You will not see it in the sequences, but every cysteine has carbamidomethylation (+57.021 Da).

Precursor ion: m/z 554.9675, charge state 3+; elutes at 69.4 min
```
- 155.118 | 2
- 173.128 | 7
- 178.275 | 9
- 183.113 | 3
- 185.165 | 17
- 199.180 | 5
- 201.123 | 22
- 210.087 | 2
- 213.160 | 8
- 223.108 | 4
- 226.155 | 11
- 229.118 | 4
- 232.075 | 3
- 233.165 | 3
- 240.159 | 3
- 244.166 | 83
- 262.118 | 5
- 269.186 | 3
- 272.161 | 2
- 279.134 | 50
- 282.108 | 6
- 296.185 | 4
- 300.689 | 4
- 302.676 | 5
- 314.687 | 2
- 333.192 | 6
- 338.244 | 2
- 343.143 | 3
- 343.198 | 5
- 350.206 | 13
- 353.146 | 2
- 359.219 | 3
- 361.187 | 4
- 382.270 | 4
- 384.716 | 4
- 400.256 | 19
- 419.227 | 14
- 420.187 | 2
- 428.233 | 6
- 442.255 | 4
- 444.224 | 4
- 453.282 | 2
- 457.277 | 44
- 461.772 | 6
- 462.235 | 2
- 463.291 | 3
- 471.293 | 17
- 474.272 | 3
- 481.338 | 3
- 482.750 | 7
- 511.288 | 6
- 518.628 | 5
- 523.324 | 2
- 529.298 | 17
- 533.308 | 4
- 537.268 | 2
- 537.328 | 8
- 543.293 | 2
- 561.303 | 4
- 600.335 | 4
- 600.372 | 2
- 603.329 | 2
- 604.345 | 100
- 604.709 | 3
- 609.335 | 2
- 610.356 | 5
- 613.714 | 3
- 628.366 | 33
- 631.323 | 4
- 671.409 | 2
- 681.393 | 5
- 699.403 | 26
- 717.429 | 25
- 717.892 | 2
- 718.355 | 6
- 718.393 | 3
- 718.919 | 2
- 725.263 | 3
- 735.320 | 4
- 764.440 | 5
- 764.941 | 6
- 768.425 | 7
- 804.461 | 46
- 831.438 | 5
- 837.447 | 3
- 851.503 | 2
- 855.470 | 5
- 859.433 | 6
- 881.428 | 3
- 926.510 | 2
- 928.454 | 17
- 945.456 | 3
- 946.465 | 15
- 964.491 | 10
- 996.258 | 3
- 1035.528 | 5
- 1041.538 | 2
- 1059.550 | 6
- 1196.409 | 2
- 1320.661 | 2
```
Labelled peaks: a(2) (201.12) | y(2)-H2O (226.16) | b(2) (229.12) | int(AC) (232.08) | y(2) (244.17) | int(FGG) (262.12) | int(TAV) (272.16) | y(6)++ (302.68) | b(6)++ (314.69) | int(TAVA) (343.20) | b(7)++ (350.21) | y(7)++ (359.22) | int(FGGV) (361.19) | y(4) (400.26) | y(5) (457.28) | y(9)++ (482.75) | b(5)-H2O (511.29) | b(5) (529.30) | a(6) (600.37) | y(6) (604.35) | b(6)-H2O (610.36) | b(6) (628.37) | a(7) (671.41) | b(7)-H2O (681.39) | b(7) (699.40) | y(7) (717.43) | y(14)++ (717.89) | y(14)++ isotope (718.39) | y(8) (804.46) | a(8) (831.44) | b(8) (859.43) | b(9)-H2O (928.45) | b(9) (946.47) | y(9) (964.49) | y(10) (1035.53) | b(10)-H2O (1041.54) | b(10) (1059.55) | b(13) (1320.66)
Proposed sequence: DIKTAVACSLFGGVPK (prob. 99%)
Error: -0.2 ppm; Cleavages seen: 11 of 15; Protein's organism: Saccharomyces cerevisiae

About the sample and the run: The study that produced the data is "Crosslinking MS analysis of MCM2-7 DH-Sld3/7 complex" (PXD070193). Origin (species): Saccharomyces cerevisiae. Sample details: run type: fraction series; material: purified MCM2-7 double hexamer-Sld3/Sld7 protein complex; treatment: BS3 crosslinking; dose: 5 mM BS3; extract: tryptic peptides, size exclusion enriched crosslinked peptides; fraction: SEC fraction 10. Proteins were proteolysed with trypsin. Source instrument: Orbitrap Fusion Lumos.